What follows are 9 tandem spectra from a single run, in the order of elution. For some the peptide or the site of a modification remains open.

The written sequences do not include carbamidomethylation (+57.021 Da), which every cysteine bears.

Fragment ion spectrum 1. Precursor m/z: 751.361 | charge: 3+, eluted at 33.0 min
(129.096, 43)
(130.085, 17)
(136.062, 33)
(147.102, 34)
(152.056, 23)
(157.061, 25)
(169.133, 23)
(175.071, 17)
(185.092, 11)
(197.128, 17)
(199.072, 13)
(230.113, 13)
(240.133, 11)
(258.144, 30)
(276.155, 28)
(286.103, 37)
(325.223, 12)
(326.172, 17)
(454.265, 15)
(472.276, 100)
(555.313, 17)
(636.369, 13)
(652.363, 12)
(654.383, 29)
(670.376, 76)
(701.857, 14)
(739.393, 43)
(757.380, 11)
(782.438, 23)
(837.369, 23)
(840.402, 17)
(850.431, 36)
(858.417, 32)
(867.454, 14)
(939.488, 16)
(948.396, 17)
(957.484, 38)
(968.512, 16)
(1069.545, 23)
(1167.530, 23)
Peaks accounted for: {"y2": 276.155, "y4": 472.276, "y6": 670.376, "y7": 837.369, "y10": 1167.530, "b2": 175.071, "b8": 858.417, "b9": 957.484, "y1-NH3": 130.085, "y2-H2O": 258.144, "y4-H2O": 454.265, "y5-H2O": 555.313, "y6-H2O": 652.363, "y7-H3PO4": 739.393, "y8-H3PO4": 867.454, "y8-NH3": 948.396, "y9-H3PO4": 968.512, "y10-H3PO4": 1069.545, "b2-H2O": 157.061, "b3-H2O": 286.103, "b8-H2O": 840.402, "internal-PV-CO": 169.133, "internal-PV": 197.128, "internal-QT": 230.113, "internal-PVK": 325.223, "internal-EPV": 326.172, "internal-PVKETV": 654.383}
Peptide call: SSEPVKETVQTTQS(ph)PTPVEK [85%]; alternatively SSEPVKETVQTTQSPT(ph)PVEK [15%]
Mods: phosphorylation on S14; Calculated mass: 2251.0621 Da; Cleavages seen: 8 of 19; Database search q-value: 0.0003

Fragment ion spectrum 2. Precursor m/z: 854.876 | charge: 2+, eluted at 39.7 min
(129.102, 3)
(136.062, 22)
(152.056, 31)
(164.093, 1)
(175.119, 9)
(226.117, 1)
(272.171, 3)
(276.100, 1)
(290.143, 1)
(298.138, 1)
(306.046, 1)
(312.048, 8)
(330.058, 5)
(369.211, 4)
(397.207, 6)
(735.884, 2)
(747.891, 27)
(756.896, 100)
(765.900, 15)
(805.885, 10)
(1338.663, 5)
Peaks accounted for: {"y1": 175.119, "y2": 290.143, "b3": 298.138, "b4": 397.207, "a4": 369.211, "precursor-H3PO4^2+": 805.885}
Peptide call: (pyro)-QSVVY(ph)GGKS(ph)TIRDR [35%]; alternatively (pyro)-QSVVYGGKS(ph)T(ph)IRDR [30%]; alternatively (pyro)-QSVVY(ph)GGKST(ph)IRDR [20%]

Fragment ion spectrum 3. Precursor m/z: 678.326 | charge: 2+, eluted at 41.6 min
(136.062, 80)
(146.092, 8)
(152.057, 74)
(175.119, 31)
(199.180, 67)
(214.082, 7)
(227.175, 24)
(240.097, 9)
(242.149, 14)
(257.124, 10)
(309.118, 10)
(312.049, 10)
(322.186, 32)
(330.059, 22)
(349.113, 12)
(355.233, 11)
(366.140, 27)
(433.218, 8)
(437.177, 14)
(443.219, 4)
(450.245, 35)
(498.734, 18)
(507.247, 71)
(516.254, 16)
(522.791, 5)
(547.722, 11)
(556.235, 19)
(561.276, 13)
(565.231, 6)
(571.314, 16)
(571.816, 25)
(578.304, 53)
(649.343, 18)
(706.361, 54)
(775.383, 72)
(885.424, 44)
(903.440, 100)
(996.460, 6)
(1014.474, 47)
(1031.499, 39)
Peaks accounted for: {"y1": 175.119, "y2": 322.186, "y3": 450.245, "y4": 578.304, "y5": 649.343, "y6": 706.361, "b2": 227.175, "b3": 355.233, "y3-NH3": 433.218, "y4-NH3": 561.276, "y7-H3PO4": 775.383, "y8-H3PO4": 903.440, "y9-H3PO4": 1031.499, "y9-H3PO4^2+": 516.254, "y9-H2O^2+": 556.235, "a2": 199.180, "internal-LQ": 242.149, "internal-QQ": 257.124}
Peptide call: LLQQS(ph)GAQQFR [99%]
Mods: phosphorylation on S5; Calculated mass: 1354.6395 Da; Cleavages seen: 8 of 10; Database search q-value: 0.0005

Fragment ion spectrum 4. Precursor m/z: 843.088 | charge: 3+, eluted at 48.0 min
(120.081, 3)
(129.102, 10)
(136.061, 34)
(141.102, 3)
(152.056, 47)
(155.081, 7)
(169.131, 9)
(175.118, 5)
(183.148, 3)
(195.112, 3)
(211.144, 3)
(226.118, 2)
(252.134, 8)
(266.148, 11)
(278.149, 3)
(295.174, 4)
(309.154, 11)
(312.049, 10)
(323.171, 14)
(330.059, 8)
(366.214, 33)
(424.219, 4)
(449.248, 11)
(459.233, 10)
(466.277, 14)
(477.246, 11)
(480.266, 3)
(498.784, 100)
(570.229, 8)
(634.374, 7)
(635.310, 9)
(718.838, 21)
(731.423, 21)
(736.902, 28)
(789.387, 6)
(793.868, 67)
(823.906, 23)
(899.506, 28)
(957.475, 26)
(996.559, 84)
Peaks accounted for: {"y1": 175.118, "y4": 466.277, "y7": 731.423, "y7^2+": 366.214, "y9": 899.506, "y10": 996.559, "y10^2+": 498.784, "y16^2+": 736.902, "y4-NH3": 449.248, "b5-H3PO4": 424.219, "b8-H3PO4": 635.310, "b10-H3PO4": 789.387, "b12-H3PO4": 957.475, "internal-GP": 155.081, "internal-PP": 195.112, "internal-GPA": 226.118, "internal-PGP": 252.134, "internal-PAP": 266.148, "internal-PGGP": 309.154, "internal-PGPA": 323.171, "internal-PGPAPG": 477.246}
Peptide call: IS(ph)PSGPGGPGPAPGPGPAPPAPPAPPPR [65%]; alternatively ISPS(ph)GPGGPGPAPGPGPAPPAPPAPPPR [20%]

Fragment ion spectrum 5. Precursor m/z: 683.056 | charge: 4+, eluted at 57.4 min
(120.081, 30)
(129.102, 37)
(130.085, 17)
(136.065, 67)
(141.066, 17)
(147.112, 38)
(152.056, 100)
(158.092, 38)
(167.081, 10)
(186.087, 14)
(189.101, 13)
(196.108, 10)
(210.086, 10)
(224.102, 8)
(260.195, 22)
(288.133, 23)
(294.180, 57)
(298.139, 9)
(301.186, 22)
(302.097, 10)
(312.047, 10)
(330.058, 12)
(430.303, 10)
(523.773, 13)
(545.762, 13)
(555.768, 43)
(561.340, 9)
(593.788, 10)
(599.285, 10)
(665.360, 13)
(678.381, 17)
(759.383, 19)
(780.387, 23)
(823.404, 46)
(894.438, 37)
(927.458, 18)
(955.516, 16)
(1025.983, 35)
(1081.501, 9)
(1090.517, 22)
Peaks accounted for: {"y1": 147.112, "y2": 294.180, "y5": 665.360, "y6": 780.387, "y7": 927.458, "y8": 1090.517, "y8^2+": 545.762, "y16^2+": 1025.983, "b2": 186.087, "y1-H2O": 129.102, "y1-NH3": 130.085, "y17-NH3^2+": 1081.501, "a2": 158.092, "imm(F)": 120.081}
Peptide call: NATS(ph)PQVQRPSFMDYFDKQDFK [75%]; alternatively NAT(ph)SPQVQRPSFMDYFDKQDFK [10%]

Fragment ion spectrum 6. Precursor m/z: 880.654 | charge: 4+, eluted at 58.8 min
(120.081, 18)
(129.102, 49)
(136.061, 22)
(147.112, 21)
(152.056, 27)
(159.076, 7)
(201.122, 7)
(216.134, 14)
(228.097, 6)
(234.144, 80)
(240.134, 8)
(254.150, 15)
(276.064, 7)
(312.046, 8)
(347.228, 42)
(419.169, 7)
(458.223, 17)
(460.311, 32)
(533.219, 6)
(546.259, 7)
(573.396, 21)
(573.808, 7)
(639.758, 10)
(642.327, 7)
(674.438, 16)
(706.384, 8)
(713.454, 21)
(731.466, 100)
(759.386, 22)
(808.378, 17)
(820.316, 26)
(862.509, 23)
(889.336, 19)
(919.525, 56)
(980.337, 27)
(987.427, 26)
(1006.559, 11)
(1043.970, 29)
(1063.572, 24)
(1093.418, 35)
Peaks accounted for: {"y1": 147.112, "y2": 234.144, "y3": 347.228, "y4": 460.311, "y5": 573.396, "y6": 674.438, "y7": 731.466, "y8": 862.509, "y9": 919.525, "y10": 1006.559, "y11": 1063.572, "y17^2+": 808.378, "b4": 458.223, "b7": 820.316, "b8": 980.337, "b9": 1093.418, "b11^2+": 639.758, "y1-H2O": 129.102, "y2-H2O": 216.134, "y7-H2O": 713.454, "y12-H2O^2+": 573.808, "b2-H2O": 240.134, "b17-H3PO4^2+": 987.427, "b18-H3PO4^2+": 1043.970, "internal-GT": 159.076, "internal-IS": 201.122, "internal-CD": 276.064, "imm(F)": 120.081}
Peptide call: KEAESCDCLQGFQLTHS(ph)LGGGTGSGMGTLLISK [40%]; alternatively KEAESCDCLQGFQLT(ph)HSLGGGTGSGMGTLLISK [35%]; alternatively KEAESCDCLQGFQLTHS(ph)LGGGTGSGMGTLLLSK [20%]

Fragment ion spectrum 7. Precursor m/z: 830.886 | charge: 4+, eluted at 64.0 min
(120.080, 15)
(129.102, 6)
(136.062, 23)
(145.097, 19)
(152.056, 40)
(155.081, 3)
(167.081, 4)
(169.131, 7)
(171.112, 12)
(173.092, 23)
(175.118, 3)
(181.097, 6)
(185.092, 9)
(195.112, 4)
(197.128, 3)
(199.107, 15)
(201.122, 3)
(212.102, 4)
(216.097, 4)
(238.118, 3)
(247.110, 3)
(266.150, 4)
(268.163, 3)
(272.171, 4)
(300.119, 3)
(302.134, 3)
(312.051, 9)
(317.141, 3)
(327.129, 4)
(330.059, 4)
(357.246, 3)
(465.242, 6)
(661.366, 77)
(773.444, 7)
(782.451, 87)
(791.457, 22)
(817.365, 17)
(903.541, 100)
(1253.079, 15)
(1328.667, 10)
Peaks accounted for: {"y6": 817.365, "y11": 1328.667, "y22^2+": 1253.079, "b2": 173.092, "b3": 302.134, "y1-H2O": 129.102, "b2-H2O": 155.081, "a2": 145.097, "imm(F)": 120.080}
Peptide call: TAESQTPTPSATSFFSGKS(ph)PVTTLLECMHK [25%]; alternatively TAESQTPTPSATS(ph)FFSGKSPVTTLLECMHK [10%]; alternatively TAESQTPTPSATSFFS(ph)GKSPVTTLLECMHK [5%]; alternatively TAESQTPTPS(ph)ATSFFSGKSPVTTLLECMHK [5%]

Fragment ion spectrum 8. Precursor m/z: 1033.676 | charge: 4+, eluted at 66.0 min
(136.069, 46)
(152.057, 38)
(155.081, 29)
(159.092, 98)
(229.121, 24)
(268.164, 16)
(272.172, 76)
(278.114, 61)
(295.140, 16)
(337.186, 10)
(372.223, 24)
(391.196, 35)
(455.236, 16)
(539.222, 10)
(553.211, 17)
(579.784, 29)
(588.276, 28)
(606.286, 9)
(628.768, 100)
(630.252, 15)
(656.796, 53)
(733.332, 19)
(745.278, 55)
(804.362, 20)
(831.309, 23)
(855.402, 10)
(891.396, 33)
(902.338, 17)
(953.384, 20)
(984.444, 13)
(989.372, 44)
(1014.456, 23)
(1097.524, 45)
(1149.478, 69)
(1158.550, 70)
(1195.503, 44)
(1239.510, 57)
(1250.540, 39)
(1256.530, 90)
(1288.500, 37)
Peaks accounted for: {"y2": 272.172, "y4": 553.211, "y6": 831.309, "y7": 902.338, "y8": 989.372, "y11": 1256.530, "y11^2+": 628.768, "b5": 630.252, "b6": 745.278, "y4-H3PO4": 455.236, "y6-H3PO4": 733.332, "y7-H3PO4": 804.362, "y8-H3PO4": 891.396, "y11-H3PO4": 1158.550, "y11-NH3": 1239.510, "y11-H3PO4^2+": 579.784, "internal-PG": 155.081, "internal-PGL": 268.164, "imm(W)": 159.092}
Peptide call: DTFEHDPSES(ph)IDEFNKSSATSGDIWPGLSAYDNS(ph)PR [25%]; alternatively DTFEHDPS(ph)ESIDEFNKSSATSGDIWPGLSAYDNS(ph)PR [20%]

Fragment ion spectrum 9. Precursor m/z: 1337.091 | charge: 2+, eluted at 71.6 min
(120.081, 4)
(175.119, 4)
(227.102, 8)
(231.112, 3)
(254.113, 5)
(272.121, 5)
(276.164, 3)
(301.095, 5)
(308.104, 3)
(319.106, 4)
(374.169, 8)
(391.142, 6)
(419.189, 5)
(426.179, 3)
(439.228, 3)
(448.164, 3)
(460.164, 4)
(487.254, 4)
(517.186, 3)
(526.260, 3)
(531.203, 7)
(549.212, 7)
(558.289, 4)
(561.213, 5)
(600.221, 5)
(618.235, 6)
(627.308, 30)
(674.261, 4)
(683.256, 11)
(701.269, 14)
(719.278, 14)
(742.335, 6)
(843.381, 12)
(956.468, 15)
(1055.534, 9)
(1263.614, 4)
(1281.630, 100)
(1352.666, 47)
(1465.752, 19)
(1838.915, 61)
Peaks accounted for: {"y1": 175.119, "y2": 276.164, "y3": 439.228, "y4": 526.260, "y5": 627.308, "y6": 742.335, "y7": 843.381, "y8": 956.468, "y9": 1055.534, "y11": 1281.630, "y12": 1352.666, "y13": 1465.752, "y16": 1838.915, "y11-H2O": 1263.614, "b3-H2O": 272.121, "b4-H2O": 419.189, "internal-PE": 227.102, "internal-FC": 308.104, "internal-PEF": 374.169, "internal-PEFL": 487.254, "internal-PEFLA": 558.289, "imm(F)": 120.081}
Peptide call: TSTFCGT(ph)PEFLAPEVLTDTSYTR [50%]; alternatively TS(ph)TFCGTPEFLAPEVLTDTSYTR [20%]; alternatively TST(ph)FCGTPEFLAPEVLTDTSYTR [15%]; alternatively T(ph)STFCGTPEFLAPEVLTDTSYTR [10%]

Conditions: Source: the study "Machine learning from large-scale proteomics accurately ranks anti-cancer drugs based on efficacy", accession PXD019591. Sample source (organism): Homo sapiens. Recorded for this sample: material: cancer cell line. The proteins underwent trypsin digestion. Analysis was carried out on Q Exactive Plus.